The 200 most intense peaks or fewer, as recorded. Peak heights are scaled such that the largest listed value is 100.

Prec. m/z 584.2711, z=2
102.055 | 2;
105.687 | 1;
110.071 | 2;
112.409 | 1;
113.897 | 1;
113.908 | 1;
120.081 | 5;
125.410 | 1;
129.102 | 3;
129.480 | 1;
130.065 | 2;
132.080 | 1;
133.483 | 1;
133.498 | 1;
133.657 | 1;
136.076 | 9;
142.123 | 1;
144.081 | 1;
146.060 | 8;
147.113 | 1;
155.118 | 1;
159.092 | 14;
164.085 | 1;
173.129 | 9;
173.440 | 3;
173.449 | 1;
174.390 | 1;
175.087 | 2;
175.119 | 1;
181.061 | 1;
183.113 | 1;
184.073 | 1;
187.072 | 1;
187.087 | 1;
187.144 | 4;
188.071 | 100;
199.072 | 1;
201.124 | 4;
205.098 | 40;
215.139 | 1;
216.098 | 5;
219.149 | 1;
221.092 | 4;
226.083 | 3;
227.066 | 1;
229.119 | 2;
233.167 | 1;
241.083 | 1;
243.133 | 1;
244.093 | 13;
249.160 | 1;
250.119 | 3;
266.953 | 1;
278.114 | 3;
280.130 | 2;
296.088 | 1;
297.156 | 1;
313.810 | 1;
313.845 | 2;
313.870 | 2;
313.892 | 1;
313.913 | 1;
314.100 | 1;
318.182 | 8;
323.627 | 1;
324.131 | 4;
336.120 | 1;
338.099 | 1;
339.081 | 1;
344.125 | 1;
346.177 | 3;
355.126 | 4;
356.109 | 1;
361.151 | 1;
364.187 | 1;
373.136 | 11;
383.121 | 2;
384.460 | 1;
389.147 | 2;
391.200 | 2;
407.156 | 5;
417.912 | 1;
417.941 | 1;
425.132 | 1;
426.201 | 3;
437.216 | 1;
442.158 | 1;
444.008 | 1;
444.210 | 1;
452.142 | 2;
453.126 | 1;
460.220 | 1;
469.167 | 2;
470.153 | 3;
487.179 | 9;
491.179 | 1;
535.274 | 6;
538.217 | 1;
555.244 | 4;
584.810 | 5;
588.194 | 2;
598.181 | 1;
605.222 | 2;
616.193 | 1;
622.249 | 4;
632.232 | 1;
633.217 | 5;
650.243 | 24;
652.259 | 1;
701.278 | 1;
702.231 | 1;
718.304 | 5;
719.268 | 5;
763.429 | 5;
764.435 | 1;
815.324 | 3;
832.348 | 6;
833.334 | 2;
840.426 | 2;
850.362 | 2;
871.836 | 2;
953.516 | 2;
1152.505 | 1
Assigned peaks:
y(1) +W: 205.098
y(2) +L: 318.182
b(2) +NE: 244.093
b(3) +E: 373.136
b(4) +N: 487.179
b(5) +Y: 650.243
b(7) +IS: 850.362
y(1)-H2O: 187.087
b(2)-H2O: 226.083
b(2)-NH3: 227.066
b(3)-H2O: 355.126
b(3)-NH3: 356.109
b(4)-H2O: 469.167
b(4)-NH3: 470.153
b(5)-H2O: 632.232
b(5)-NH3: 633.217
b(7)-H2O: 832.348
b(7)-NH3: 833.334
a(2): 216.098
a(5): 622.249
int(YIS-H2O): 346.177
int(YIS): 364.187
int(ENY-H2O): 389.147
int(NYI): 391.200
int(ENY): 407.156
Imm-E: 102.055
Imm-Y: 136.076
Imm-W: 159.092
Interpretation: NEENYISLW, firm
Modified residues: none
Formula: C53H74N12O18
Precursor mass error: +2.8 ppm
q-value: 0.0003
Protein match: Nucleoporin Nup43 (NUP43, Q8NFH3)
Taxon: Homo sapiens
Observed mass: 1166.528 Da
Order not shown by the fragments: N1-E2, I6-S7

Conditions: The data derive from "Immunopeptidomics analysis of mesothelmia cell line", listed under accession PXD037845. The sample comes from Homo sapiens. HLA class I immunopeptidome of a patient-derived epithelioid mesothelioma cell line, explored to find candidate tumor antigens (cancer testis antigens, endogenous retrovirus-derived and modified peptides) for vaccines. HLA-I peptides were immunoprecipitated from one cell line and fractionated into 10 pooled RP-HPLC fractions, each analysed by LC-MS/MS. No protease digestion was performed before the peptides were measured. Spectra were acquired on Orbitrap Fusion.